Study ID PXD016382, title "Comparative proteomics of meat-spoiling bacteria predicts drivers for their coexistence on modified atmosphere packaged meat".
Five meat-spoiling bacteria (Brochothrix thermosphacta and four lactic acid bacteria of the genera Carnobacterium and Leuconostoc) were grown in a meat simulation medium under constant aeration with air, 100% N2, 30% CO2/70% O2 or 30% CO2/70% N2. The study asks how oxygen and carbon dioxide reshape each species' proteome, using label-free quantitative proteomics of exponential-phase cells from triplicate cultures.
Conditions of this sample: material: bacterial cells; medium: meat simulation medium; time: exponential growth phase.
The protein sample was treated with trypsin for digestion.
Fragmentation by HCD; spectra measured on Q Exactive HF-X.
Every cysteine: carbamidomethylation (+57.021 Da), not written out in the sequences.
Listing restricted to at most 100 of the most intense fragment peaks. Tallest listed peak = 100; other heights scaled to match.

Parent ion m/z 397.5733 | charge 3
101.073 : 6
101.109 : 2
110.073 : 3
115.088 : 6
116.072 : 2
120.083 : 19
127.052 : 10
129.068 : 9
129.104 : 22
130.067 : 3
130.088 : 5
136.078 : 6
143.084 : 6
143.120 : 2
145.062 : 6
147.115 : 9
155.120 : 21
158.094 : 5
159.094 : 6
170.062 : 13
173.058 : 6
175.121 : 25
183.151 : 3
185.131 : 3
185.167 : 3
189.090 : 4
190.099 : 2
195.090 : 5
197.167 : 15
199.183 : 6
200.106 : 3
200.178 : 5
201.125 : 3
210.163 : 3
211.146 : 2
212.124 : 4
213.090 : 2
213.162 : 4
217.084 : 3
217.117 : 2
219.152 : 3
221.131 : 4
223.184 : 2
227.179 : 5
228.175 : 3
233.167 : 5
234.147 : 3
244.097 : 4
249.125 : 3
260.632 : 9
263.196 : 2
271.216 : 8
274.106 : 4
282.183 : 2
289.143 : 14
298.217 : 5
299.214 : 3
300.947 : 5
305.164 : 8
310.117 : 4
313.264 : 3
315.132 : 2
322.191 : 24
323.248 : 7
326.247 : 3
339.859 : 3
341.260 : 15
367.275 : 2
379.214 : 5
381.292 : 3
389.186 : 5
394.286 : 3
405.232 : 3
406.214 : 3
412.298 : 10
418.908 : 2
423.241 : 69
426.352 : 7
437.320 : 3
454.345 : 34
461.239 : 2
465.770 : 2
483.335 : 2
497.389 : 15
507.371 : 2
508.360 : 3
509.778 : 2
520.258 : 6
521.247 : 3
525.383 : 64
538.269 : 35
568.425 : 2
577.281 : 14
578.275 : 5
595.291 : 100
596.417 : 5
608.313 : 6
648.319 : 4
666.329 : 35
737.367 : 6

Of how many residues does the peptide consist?
Residues: 11.

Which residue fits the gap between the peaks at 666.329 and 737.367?
The observed gap, 71.038, agrees with the residue mass of alanine (A), 71.037.

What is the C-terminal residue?
R (arginine).

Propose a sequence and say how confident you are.
KVLLAAGDTFR (99%)

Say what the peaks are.
AG-CO internal 101.07 | a1 101.11 | AA-CO internal 115.09 | imm. F 120.08 | AG internal 129.07 | AA internal 143.08 | GD-CO internal 145.06 | y1-NH3 158.09 | GD internal 173.06 | y1 175.12 | LA internal 185.13 | VL-CO internal 185.17 | DT-CO internal 189.09 | LL-CO internal 199.18 | AAG internal 200.11 | a2 200.18 | b2-H2O 210.16 | b2-NH3 211.15 | y3++ 212.12 | VL internal 213.16 | DT internal 217.08 | TF-CO internal 221.13 | LL internal 227.18 | b2 228.18 | AGD internal 244.10 | TF internal 249.13 | y4-H2O++ 260.63 | b5++ 263.20 | GDT internal 274.11 | y5-H2O++ 289.14 | LLA internal 298.22 | y2-NH3 305.16 | a3 313.26 | AAGD internal 315.13 | y2 322.19 | b3-H2O 323.25 | VLL internal 326.25 | b3 341.26 | y3-H2O 405.23 | y3-NH3 406.21 | y3 423.24 | a4 426.35 | b4-NH3 437.32 | b4 454.35 | a5 497.39 | b5-H2O 507.37 | b5-NH3 508.36 | y4-H2O 520.26 | y4-NH3 521.25 | b5 525.38 | y4 538.27 | a6 568.43 | y5-H2O 577.28 | y5 595.29 | b6 596.42 | y6-H2O 648.32 | y6 666.33 | y7 737.37

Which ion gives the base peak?
m/z 595.291 is identified as y5, representing the last 5 residues (GDTFR), charge 1+.

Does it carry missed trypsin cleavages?
n = 1; after K1.